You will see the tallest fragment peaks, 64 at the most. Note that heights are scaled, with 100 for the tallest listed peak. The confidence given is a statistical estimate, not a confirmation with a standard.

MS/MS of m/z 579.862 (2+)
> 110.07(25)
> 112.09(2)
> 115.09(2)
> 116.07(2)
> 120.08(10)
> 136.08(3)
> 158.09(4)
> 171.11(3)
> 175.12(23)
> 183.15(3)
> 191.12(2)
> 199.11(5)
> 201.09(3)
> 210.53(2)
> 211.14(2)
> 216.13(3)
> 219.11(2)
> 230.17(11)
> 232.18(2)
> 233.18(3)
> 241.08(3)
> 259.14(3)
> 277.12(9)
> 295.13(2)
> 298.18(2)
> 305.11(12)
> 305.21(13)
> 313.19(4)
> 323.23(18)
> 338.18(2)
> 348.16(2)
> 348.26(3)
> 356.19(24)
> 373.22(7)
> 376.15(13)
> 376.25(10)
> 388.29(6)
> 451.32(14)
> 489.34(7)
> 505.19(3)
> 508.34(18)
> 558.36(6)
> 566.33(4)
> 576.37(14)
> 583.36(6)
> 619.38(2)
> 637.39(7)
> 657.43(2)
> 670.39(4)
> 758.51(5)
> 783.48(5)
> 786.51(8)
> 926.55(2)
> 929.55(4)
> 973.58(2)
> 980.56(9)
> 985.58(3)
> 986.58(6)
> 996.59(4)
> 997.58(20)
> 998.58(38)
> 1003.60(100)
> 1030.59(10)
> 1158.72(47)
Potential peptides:
#1 (+304.21)-ALSPLPTR (prob. 95%)
Elemental formula: C46[13C]7H92N12[15N]2O14; Theoretical neutral mass: 1157.7093 Da; Share of listed intensity explained: 33%; Backbone bonds with an ion: 5 of 7; Source protein: Pleckstrin homology-like domain family B member 1 (PHLDB1, Q86UU1); Species: Homo sapiens
Explained peaks: 112.09 = Imm-R-NH3, 158.09 = y1-NH3, 175.12 = y1, 259.14 = y2-NH3, 298.18 = internal LSP, 305.21 = cleaved tag, 348.26 = a1, 356.19 = y3-NH3, 373.22 = y3, 376.25 = b1, 489.34 = b2, 558.36 = b3-H2O, 566.33 = y5-NH3, 576.37 = b3, 583.36 = y5, 670.39 = y6, 758.51 = a5, 783.48 = y7, 786.51 = b5, 1158.72 = parent

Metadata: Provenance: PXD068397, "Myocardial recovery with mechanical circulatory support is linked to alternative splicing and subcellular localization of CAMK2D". Sample source (organism): Homo sapiens. The protein sample was treated with trypsin for digestion. The spectra were recorded on Q Exactive HF-X. Fragment peaks have been charge-reduced to 1+ wherever their charge could be determined.